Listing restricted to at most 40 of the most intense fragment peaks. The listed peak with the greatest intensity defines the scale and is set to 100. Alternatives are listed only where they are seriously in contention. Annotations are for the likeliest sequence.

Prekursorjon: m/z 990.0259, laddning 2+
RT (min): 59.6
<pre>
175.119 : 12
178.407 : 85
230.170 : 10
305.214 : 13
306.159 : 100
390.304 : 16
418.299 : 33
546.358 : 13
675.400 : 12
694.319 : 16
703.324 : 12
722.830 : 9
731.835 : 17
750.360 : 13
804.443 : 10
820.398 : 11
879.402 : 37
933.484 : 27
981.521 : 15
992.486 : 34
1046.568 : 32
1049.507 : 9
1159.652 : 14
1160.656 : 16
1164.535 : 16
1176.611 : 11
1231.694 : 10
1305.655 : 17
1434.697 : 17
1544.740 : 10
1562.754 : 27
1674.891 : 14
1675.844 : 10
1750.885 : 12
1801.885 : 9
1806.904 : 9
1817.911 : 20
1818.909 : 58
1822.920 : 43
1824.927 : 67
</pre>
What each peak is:
| m/z | ion |
|---|---|
| 175.119 | y1 +R |
| 306.159 | y2 +M |
| 820.398 | y7 |
| 418.299 | b1 +[+304.2071]-L |
| 546.358 | b2 +Q |
| 675.400 | b3 +E |
| 804.443 | b4 +E |
| 933.484 | b5 +E |
| 1046.568 | b6 +L |
| 1159.652 | b7 +L |
| 390.304 | a1 |
| 981.521 | p-NH3^2+ |
| 305.214 | tag ion |
| 1160.656 | b7 isotope |
Putative peptide: [+304.2071]-LQEEELLATQVDMR
Confidence in the match: confident
Modifications: a TMTpro tag on the N-terminus; Chemical formula: C78[13C]7H144N20[15N]2O29S; Monoisotopic mass: 1978.0366 Da; Bond coverage: 9 of 13; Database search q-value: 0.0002; Organism: Homo sapiens; Neutral mass: 1978.037 Da; Stretches of unproven order: A8-D12

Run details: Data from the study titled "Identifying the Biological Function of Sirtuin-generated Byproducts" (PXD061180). Species sampled: Homo sapiens. Recorded for this sample: strain: HCT116; material: cell lysate; extract: soluble fraction after 48-58 °C heat gradient; multiplexed treatments: water control, O-acetyl-ADP-ribose, ADP-ribose, nicotinamide, NAD, AMP (1 mM each). The proteins underwent trypsin digestion. Instrument: Orbitrap Fusion Lumos; fragmentation: HCD.